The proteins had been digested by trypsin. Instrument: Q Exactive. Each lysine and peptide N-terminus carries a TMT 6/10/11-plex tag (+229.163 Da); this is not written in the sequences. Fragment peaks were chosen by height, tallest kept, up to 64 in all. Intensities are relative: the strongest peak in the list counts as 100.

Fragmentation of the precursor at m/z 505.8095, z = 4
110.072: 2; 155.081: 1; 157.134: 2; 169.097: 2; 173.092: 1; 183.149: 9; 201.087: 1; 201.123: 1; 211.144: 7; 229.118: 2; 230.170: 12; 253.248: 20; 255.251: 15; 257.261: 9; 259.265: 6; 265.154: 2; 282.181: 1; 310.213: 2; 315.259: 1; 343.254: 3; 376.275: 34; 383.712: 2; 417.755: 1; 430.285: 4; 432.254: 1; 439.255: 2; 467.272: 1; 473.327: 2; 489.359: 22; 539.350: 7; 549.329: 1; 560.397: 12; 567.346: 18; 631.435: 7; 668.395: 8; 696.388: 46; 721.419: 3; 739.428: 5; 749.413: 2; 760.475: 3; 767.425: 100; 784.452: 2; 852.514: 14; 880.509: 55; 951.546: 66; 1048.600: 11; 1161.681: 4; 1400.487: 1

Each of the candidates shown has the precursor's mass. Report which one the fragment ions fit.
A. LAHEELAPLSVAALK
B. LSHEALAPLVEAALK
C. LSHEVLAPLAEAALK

B (LSHEALAPLVEAALK).

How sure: confident, 99%
Explained peaks: b5 = 767.425, b7 = 951.546, b6 = 880.509, b4 = 696.388, y1 = 376.275, y2 = 489.359, b3 = 567.346, a6 = 852.514, y3 = 560.397, tag ion = 230.170, b8 = 1048.600, internal PL-28 = 183.149, a4 = 668.395, internal PL = 211.144, a3 = 539.350, y4 = 631.435, a5 = 739.428, b2 = 430.285, b9 = 1161.681, y5 = 760.475, b1 = 343.254, b5-18 = 749.413, internal VE = 229.118, H immonium = 110.072, internal PLV = 310.213, internal PLVE = 439.255, internal AP = 169.097, internal EA = 201.087, b7-18^2+ = 467.272, internal EA-28 = 173.092, internal LAP = 282.181, b3-18 = 549.329, a1 = 315.259, internal VE-28 = 201.123